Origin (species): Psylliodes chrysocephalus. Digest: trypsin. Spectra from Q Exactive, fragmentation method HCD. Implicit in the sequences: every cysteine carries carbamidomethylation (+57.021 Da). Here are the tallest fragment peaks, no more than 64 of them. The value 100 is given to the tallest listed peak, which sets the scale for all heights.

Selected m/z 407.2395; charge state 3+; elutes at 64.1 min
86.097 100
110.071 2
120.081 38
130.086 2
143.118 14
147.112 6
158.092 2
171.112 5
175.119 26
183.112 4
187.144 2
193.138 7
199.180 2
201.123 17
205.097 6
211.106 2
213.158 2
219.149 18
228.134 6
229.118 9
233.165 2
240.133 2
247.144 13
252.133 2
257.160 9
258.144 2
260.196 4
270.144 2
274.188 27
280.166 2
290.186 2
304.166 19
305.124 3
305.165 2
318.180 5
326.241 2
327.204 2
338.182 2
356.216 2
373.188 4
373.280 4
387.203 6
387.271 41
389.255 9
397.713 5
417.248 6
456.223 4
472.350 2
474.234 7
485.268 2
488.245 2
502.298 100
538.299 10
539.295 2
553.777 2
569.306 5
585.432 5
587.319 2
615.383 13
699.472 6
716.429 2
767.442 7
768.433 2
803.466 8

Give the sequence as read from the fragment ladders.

The neutral mass is 1218.697 Da for the 3+ precursor at m/z 407.2395.

From the C-terminus, the y series, with water plus one proton (19.018) as its origin:
y1 175.119: +156.101 = R
y2 274.188: +99.069 = V
y3 387.271: +113.083 = L/I
y4 502.298: +115.027 = D
y5 615.383: +113.085 = L/I
y6 716.429: +101.046 = T
y7 803.466: +87.037 = S
Last y ion to MH+: 416.24 = a gap that this step does not resolve

b series, read from the N-terminus, beginning at a proton (1.007):
b2 247.144: +246.137 = perhaps F + V (order unknown)
b3 304.166: +57.022 = G
b4 417.248: +113.082 = L/I

Partial sequence: <gap 246.137>GLSTLDLVR. L is written for L/I.

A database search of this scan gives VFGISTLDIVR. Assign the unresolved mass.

246.137 Da is VF, whose residues add up to 246.137.
Whole peptide: calculated 1218.697 Da, measured 1218.697.

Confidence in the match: 99%
What each peak is: 86.097: imm. L/I | 120.081: imm. F | 143.118: internal GI-CO | 158.092: y1-NH3 | 171.112: internal GI | 175.119: y1 | 183.112: internal IS-H2O | 201.123: internal IS | 205.097: internal FG | 213.158: internal IV | 219.149: a2 | 229.118: internal LD | 240.133: internal GIS-H2O | 247.144: b2 | 257.160: y2-NH3 | 258.144: internal GIS | 274.188: y2 | 304.166: b3 | 318.180: internal FGI | 387.271: y3 | 389.255: a4 | 417.248: b4 | 485.268: y4-NH3 | 502.298: y4 | 587.319: b6-H2O | 615.383: y5 | 716.429: y6 | 803.466: y7